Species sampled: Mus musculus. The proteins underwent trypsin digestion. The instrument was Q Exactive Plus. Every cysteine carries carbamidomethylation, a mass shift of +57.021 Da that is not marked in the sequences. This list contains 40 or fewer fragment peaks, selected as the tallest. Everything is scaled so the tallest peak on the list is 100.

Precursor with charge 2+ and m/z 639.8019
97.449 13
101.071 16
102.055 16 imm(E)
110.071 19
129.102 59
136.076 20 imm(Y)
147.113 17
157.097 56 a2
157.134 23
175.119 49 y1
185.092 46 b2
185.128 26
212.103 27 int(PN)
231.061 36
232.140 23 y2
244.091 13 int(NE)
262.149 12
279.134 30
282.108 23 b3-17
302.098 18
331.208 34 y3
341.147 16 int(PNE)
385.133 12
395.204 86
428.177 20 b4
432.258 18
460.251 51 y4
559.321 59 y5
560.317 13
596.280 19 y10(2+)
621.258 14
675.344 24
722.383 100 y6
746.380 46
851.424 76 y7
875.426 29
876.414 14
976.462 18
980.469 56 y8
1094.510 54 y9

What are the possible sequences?
SPNEEYVEVGR
Conf.: confident, 99%

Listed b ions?
b2 and b4.

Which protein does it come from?
cAMP-dependent protein kinase type I-beta regulatory subunit (Prkar1b, P12849), residues 307 to 317.